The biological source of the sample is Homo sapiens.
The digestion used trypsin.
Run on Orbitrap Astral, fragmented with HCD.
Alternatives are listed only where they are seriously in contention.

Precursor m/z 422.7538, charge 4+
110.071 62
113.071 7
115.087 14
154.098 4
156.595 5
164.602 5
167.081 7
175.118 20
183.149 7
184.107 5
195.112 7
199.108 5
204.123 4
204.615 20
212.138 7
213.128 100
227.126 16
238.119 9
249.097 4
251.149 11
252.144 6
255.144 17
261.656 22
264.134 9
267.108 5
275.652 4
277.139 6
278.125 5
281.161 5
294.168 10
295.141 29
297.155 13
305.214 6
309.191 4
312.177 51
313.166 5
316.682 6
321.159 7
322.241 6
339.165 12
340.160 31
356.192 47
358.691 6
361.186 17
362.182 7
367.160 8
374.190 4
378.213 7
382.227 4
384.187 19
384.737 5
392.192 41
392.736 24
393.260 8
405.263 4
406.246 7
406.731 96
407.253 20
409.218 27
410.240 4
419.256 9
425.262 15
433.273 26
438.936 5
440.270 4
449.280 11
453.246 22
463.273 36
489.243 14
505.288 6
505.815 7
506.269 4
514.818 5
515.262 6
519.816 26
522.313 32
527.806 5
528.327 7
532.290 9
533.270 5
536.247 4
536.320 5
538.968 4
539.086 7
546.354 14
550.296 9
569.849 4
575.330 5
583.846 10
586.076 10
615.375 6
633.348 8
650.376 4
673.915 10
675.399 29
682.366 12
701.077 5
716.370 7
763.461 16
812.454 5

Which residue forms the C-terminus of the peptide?
It is arginine (R).

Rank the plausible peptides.
1) [TMTpro]-QIEHLIQPLHR	0.99

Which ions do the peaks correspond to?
[(406.731, "b4 2+"), (110.071, "imm(H)"), (312.177, "y2"), (463.273, "b5 2+"), (522.313, "y4"), (675.399, "b3"), (519.816, "b6 2+"), (433.273, "b1"), (261.656, "y4 2+"), (407.253, "y3-H2O"), (175.118, "y1"), (763.461, "y6"), (425.262, "y3"), (546.354, "b2"), (583.846, "b7 2+"), (294.168, "y2-H2O"), (633.348, "y5-NH3"), (505.288, "y4-NH3"), (305.214, "tag ion"), (156.595, "y2 2+"), (575.330, "b7-NH3 2+"), (812.454, "b4"), (650.376, "y5"), (382.227, "y6 2+")]

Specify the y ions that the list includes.
y1, y2, y3, y4, y5 and y6.